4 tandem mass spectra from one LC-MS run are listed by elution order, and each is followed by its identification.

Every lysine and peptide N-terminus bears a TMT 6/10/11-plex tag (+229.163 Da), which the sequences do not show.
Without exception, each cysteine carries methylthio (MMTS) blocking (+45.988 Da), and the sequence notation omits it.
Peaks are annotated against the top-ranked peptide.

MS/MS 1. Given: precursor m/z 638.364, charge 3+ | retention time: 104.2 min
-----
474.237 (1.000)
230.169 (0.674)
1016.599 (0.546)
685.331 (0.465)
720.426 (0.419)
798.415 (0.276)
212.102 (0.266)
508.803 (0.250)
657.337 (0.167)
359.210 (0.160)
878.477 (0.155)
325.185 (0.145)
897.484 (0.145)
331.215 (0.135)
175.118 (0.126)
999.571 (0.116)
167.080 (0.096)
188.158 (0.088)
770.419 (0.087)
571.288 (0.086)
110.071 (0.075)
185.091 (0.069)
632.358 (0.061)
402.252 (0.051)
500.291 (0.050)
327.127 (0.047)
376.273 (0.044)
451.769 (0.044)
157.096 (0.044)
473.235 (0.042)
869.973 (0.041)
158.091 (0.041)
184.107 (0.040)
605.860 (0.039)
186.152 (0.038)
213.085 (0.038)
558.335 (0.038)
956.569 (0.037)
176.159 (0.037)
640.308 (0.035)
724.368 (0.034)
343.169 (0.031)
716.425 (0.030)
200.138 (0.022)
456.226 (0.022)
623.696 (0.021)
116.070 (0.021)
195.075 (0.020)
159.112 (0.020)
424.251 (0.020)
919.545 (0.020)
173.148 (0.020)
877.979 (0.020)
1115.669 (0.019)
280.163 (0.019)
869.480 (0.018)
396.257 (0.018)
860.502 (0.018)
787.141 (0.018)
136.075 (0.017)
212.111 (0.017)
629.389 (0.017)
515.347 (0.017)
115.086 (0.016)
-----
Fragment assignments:
175.118  y1
919.545  y6
1016.599  y7
508.803  y7++
1115.669  y8
558.335  y8++
720.426  y11++
359.210  b1
474.237  b2
571.288  b3
685.331  b4
798.415  b5
897.484  b6
158.091  y1-NH3
515.347  y2-NH3
629.389  y3-NH3
716.425  y4-NH3
999.571  y7-NH3
500.291  y7-NH3++
456.226  b2-H2O
331.215  a1
657.337  a4
770.419  a5
632.358  prec-H2O+++
157.096  int(PS-CO)
167.080  int(PS-H2O)
184.107  int(PN-CO)
185.091  int(PS)
212.102  int(PN)
213.085  int(DP)
325.185  int(PNL)
327.127  int(DPN)
424.251  int(PNLV)
230.169  cleaved tag
Candidate sequences:
1. EDPNLVPSVSNKR (0.99)
Cleavages seen: 8 of 12
Source protein: Cytochrome c oxidase subunit 5B, mitochondrial (Cox5b, P12075)
Species: Rattus norvegicus
Measured neutral mass: 1912.070 Da

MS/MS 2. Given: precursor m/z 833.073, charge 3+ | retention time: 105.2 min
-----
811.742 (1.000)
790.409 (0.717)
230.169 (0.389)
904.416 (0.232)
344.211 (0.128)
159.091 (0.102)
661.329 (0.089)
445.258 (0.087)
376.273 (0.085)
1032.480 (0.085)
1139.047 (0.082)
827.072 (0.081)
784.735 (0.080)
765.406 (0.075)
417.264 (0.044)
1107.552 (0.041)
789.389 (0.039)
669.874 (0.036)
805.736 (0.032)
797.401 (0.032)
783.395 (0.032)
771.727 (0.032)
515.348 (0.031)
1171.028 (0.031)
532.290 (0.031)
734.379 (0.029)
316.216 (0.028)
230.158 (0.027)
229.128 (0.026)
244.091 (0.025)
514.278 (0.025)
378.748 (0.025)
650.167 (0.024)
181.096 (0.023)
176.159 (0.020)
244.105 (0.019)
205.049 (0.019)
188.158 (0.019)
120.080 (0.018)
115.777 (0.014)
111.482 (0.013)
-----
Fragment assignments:
376.273  y1
797.401  y11++
344.211  b1
445.258  b2
532.290  b3
661.329  b4
789.389  b5
904.416  b6
1032.480  b7
515.348  y2-NH3
765.406  y11-CH4SO++
514.278  b3-H2O
316.216  a1
417.264  a2
811.742  prec-CH4SO+++
827.072  prec-H2O+++
159.091  imm W
230.169  cleaved tag
Candidate sequences:
1. NTSEQDQPM[+15.9949]GGWEM[+15.9949]IRK (0.99)
Cleavages seen: 8 of 16
Measured neutral mass: 2496.197 Da

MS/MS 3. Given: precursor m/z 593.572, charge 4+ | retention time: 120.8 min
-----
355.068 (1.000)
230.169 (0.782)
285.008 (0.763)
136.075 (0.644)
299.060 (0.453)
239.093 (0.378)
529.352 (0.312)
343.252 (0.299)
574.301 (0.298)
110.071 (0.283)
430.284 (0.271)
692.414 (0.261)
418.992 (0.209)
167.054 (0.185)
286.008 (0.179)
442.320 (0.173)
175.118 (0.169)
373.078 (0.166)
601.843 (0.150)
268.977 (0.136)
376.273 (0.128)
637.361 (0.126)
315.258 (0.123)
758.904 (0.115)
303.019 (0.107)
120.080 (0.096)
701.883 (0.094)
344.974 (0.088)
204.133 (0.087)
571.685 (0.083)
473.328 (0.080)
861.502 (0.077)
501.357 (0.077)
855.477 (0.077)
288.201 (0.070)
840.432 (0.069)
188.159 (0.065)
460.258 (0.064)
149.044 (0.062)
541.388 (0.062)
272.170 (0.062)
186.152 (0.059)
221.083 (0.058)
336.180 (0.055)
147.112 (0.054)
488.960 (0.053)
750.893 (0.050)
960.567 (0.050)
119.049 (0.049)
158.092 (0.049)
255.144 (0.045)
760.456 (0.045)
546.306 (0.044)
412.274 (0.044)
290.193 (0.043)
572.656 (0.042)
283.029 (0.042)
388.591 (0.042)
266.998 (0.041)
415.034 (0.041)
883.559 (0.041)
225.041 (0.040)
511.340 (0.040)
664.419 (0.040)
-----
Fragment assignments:
175.118  y1
272.170  y2
601.843  y8++
637.361  y9++
701.883  y10++
758.904  y11++
840.432  y12++
343.252  b1
430.284  b2
529.352  b3
692.414  b4
855.477  b5
158.092  y1-NH3
255.144  y2-NH3
412.274  b2-H2O
511.340  b3-H2O
315.258  a1
501.357  a3
664.419  a4
110.071  imm H
136.075  imm Y
230.169  cleaved tag
Candidate sequences:
1. ISVYYNEASSHKYVPR (0.99)
Cleavages seen: 10 of 15
Source protein: Tubulin beta-3 chain (Tubb3, Q9ERD7)
Species: Mus musculus
Measured neutral mass: 2370.259 Da

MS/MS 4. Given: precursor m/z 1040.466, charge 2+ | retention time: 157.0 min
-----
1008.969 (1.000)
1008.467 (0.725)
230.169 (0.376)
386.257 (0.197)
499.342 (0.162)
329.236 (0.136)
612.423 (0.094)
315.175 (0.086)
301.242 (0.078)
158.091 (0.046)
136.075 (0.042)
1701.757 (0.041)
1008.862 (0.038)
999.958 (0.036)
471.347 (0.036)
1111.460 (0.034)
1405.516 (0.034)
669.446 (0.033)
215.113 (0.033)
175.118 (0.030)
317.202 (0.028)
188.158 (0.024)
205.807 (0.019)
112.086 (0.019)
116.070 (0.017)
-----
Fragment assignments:
175.118  y1
329.236  b1
386.257  b2
499.342  b3
612.423  b4
669.446  b5
1701.757  b14
158.091  y1-NH3
215.113  y2-NH3
315.175  y3-CH4SO
1111.460  y10-CH4SO
301.242  a1
471.347  a3
1008.467  prec-CH4SO++
112.086  imm R-NH3
136.075  imm Y
230.169  cleaved tag
1008.969  prec-CH4SO++ isotope
Candidate sequences:
1. VGLIGSCTNSSYEDM[+15.9949]GR (0.90)
Cleavages seen: 7 of 16
Measured neutral mass: 2078.917 Da

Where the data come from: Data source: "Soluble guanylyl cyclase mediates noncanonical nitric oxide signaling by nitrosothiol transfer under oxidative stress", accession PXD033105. Organisms in this study: Mus musculus and Rattus norvegicus. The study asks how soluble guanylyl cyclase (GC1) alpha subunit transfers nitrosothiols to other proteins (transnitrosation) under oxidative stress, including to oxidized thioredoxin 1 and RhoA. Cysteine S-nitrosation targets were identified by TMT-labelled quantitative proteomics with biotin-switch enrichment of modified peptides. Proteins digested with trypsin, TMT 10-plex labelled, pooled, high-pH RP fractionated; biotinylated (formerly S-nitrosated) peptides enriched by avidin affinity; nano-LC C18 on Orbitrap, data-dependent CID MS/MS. The peptides come from proteins digested with trypsin. Instrument | Q Exactive HF.